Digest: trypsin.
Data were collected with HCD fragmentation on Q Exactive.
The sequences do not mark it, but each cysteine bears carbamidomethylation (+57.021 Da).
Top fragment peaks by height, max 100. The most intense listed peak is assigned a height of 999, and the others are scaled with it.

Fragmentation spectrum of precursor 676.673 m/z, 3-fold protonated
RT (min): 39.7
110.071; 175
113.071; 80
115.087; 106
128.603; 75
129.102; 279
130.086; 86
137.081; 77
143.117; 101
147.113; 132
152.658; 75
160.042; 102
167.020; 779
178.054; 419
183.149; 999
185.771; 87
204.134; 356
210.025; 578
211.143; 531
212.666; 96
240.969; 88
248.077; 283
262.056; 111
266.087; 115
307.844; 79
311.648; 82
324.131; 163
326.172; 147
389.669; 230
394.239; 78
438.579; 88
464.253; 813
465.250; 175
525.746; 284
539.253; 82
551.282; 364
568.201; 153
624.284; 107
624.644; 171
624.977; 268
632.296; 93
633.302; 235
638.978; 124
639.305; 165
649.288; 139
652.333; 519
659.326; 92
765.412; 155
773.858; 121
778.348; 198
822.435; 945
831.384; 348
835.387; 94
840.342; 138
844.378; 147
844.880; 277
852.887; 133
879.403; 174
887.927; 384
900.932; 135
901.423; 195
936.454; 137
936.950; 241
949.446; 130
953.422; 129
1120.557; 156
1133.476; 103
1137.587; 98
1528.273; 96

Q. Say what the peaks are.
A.
y1 +K: 147.113
y2 +G: 204.134
y4 +PY: 464.253
y5 +S: 551.282
y6 +T: 652.333
y7 +L: 765.412
y8 +G: 822.435
y11 +TGR[Deamidated]: 1137.587
y16^2+: 852.887
y18^3+ +PI: 638.978
b2 +LP: 211.143
b12^2+: 632.296
y1-18: 129.102
y1-17: 130.086
y11-17: 1120.557
y16-17^2+: 844.378
y17-17^2+: 900.932
y18-17^2+: 949.446
a2: 183.149
EGH internal: 324.131
PID internal: 326.172
PIDEGH internal: 649.288
imm. H: 110.071
y16-17^2+ isotope: 844.880

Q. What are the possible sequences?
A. {"LPIDEGHETGR[Deamidated]GLTSPYGK": 0.90}